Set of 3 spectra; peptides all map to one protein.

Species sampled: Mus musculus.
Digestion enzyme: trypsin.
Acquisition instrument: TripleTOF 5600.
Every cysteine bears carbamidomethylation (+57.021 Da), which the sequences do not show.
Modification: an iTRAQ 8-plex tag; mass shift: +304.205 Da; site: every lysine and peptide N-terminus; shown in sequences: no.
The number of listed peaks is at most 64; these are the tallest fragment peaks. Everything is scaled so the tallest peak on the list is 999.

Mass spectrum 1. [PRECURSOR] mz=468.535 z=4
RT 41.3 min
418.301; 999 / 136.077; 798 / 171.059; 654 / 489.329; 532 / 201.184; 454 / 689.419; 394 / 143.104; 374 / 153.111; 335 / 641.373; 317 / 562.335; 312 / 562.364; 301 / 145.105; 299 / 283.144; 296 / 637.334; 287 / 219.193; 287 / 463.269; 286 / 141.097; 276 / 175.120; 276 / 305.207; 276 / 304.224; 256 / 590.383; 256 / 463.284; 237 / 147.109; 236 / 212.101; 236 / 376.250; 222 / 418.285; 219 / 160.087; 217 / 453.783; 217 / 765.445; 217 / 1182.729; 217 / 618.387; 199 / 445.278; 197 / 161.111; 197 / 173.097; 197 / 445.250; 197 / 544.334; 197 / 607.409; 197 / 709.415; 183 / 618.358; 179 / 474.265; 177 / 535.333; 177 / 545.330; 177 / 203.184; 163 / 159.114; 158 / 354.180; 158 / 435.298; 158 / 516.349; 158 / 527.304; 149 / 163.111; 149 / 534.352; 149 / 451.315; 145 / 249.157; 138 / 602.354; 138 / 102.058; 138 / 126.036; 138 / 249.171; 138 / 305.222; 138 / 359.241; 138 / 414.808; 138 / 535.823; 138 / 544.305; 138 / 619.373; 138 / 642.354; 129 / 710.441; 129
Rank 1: LAEALYIADRK (firm, 99%)
Peak labels:
418.301; 999 = b1 / 136.077; 798 = imm. Y / 171.059; 654 = ? / 489.329; 532 = b2 / 201.184; 454 = ? / 689.419; 394 = b4 / 143.104; 374 = ? / 153.111; 335 = ? / 641.373; 317 = ? / 562.335; 312 = ? / 562.364; 301 = ? / 145.105; 299 = ? / 283.144; 296 = ? / 637.334; 287 = ? / 219.193; 287 = ? / 463.269; 286 = ? / 141.097; 276 = ? / 175.120; 276 = ? / 305.207; 276 = ? / 304.224; 256 = ? / 590.383; 256 = a3 / 463.284; 237 = ? / 147.109; 236 = ? / 212.101; 236 = ? / 376.250; 222 = ? / 418.285; 219 = ? / 160.087; 217 = ? / 453.783; 217 = y5²⁺ / 765.445; 217 = ? / 1182.729; 217 = y7 / 618.387; 199 = b3 / 445.278; 197 = y5-NH3²⁺ / 161.111; 197 = ? / 173.097; 197 = ? / 445.250; 197 = ? / 544.334; 197 = ? / 607.409; 197 = y2 / 709.415; 183 = ? / 618.358; 179 = ? / 474.265; 177 = ? / 535.333; 177 = ? / 545.330; 177 = ? / 203.184; 163 = ? / 159.114; 158 = ? / 354.180; 158 = ? / 435.298; 158 = ? / 516.349; 158 = ? / 527.304; 149 = ? / 163.111; 149 = ? / 534.352; 149 = ? / 451.315; 145 = y1 / 249.157; 138 = ? / 602.354; 138 = ? / 102.058; 138 = ? / 126.036; 138 = ? / 249.171; 138 = ? / 305.222; 138 = ? / 359.241; 138 = ? / 414.808; 138 = ? / 535.823; 138 = ? / 544.305; 138 = ? / 619.373; 138 = ? / 642.354; 129 = ? / 710.441; 129 = ?

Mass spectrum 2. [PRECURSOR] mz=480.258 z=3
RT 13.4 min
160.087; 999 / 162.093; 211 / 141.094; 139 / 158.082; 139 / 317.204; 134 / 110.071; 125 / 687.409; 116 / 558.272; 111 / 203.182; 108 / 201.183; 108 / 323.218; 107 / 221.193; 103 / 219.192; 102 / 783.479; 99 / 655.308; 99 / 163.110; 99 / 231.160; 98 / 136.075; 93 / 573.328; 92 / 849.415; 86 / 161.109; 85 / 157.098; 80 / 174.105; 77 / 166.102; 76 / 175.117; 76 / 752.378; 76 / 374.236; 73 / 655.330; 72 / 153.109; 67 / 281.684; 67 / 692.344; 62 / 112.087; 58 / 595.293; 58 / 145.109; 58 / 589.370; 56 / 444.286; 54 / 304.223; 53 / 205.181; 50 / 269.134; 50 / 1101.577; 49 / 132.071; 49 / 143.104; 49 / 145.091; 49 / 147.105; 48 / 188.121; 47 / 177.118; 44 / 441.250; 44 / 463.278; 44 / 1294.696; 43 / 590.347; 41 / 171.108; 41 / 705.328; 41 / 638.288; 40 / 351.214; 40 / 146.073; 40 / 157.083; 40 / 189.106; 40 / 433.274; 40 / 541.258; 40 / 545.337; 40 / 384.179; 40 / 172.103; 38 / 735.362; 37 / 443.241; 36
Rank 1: REPPPYGYR (firm, 99%)
Peak labels:
160.087; 999 = ? / 162.093; 211 = ? / 141.094; 139 = ? / 158.082; 139 = ? / 317.204; 134 = ? / 110.071; 125 = ? / 687.409; 116 = b3 / 558.272; 111 = y4 / 203.182; 108 = ? / 201.183; 108 = ? / 323.218; 107 = ? / 221.193; 103 = ? / 219.192; 102 = ? / 783.479; 99 = ? / 655.308; 99 = ? / 163.110; 99 = ? / 231.160; 98 = b1²⁺ / 136.075; 93 = imm. Y / 573.328; 92 = b2-NH3 / 849.415; 86 = y7 / 161.109; 85 = ? / 157.098; 80 = ? / 174.105; 77 = ? / 166.102; 76 = ? / 175.117; 76 = y1 / 752.378; 76 = y6 / 374.236; 73 = ? / 655.330; 72 = y5 / 153.109; 67 = ? / 281.684; 67 = ? / 692.344; 62 = ? / 112.087; 58 = imm. R-NH3 / 595.293; 58 = ? / 145.109; 58 = ? / 589.370; 56 = ? / 444.286; 54 = ? / 304.223; 53 = ? / 205.181; 50 = ? / 269.134; 50 = ? / 1101.577; 49 = ? / 132.071; 49 = ? / 143.104; 49 = ? / 145.091; 49 = ? / 147.105; 48 = ? / 188.121; 47 = ? / 177.118; 44 = ? / 441.250; 44 = ? / 463.278; 44 = ? / 1294.696; 43 = ? / 590.347; 41 = b2 / 171.108; 41 = ? / 705.328; 41 = ? / 638.288; 40 = y5-NH3 / 351.214; 40 = ? / 146.073; 40 = ? / 157.083; 40 = ? / 189.106; 40 = ? / 433.274; 40 = ? / 541.258; 40 = ? / 545.337; 40 = ? / 384.179; 40 = ? / 172.103; 38 = ? / 735.362; 37 = ? / 443.241; 36 = ?

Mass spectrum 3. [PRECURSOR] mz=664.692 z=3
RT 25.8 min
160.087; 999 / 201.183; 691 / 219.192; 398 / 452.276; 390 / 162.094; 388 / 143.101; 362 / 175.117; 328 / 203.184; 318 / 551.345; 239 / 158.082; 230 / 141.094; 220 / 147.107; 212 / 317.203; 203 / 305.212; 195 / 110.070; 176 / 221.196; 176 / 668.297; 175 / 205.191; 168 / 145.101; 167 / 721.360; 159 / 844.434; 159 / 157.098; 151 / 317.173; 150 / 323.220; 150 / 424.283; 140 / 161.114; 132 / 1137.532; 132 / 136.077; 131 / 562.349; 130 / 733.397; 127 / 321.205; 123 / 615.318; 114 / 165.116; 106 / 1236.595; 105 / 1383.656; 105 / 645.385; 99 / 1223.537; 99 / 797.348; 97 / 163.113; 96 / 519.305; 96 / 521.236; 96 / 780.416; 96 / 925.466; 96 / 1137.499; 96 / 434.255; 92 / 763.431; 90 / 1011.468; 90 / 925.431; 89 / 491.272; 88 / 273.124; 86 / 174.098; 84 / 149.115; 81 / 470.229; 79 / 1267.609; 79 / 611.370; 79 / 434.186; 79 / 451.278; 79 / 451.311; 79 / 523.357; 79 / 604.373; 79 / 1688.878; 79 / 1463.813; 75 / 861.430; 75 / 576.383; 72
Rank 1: FVPDKEFSGSDR (firm, 99%)
Peak labels:
160.087; 999 = ? / 201.183; 691 = ? / 219.192; 398 = ? / 452.276; 390 = b1 / 162.094; 388 = ? / 143.101; 362 = ? / 175.117; 328 = y1 / 203.184; 318 = ? / 551.345; 239 = b2 / 158.082; 230 = ? / 141.094; 220 = ? / 147.107; 212 = ? / 317.203; 203 = ? / 305.212; 195 = intact tag / 110.070; 176 = ? / 221.196; 176 = ? / 668.297; 175 = y6 / 205.191; 168 = ? / 145.101; 167 = ? / 721.360; 159 = y10²⁺ / 844.434; 159 = ? / 157.098; 151 = ? / 317.173; 150 = ? / 323.220; 150 = ? / 424.283; 140 = a1 / 161.114; 132 = ? / 1137.532; 132 = ? / 136.077; 131 = ? / 562.349; 130 = ? / 733.397; 127 = ? / 321.205; 123 = ? / 615.318; 114 = y8²⁺ / 165.116; 106 = ? / 1236.595; 105 = ? / 1383.656; 105 = ? / 645.385; 99 = ? / 1223.537; 99 = ? / 797.348; 97 = y7 / 163.113; 96 = ? / 519.305; 96 = ? / 521.236; 96 = y5 / 780.416; 96 = ? / 925.466; 96 = ? / 1137.499; 96 = ? / 434.255; 92 = ? / 763.431; 90 = b4 / 1011.468; 90 = ? / 925.431; 89 = ? / 491.272; 88 = ? / 273.124; 86 = y2-NH3 / 174.098; 84 = ? / 149.115; 81 = ? / 470.229; 79 = ? / 1267.609; 79 = ? / 611.370; 79 = ? / 434.186; 79 = ? / 451.278; 79 = ? / 451.311; 79 = ? / 523.357; 79 = a2 / 604.373; 79 = ? / 1688.878; 79 = ? / 1463.813; 75 = ? / 861.430; 75 = ? / 576.383; 72 = ?

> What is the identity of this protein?
SNW domain-containing protein 1 (Snw1, Q9CSN1).

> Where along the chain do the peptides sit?
REPPPYGYR (39-47), LAEALYIADRK (287-297), FVPDKEFSGSDR (472-483).

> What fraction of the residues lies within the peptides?
6% (32 of 536 residues).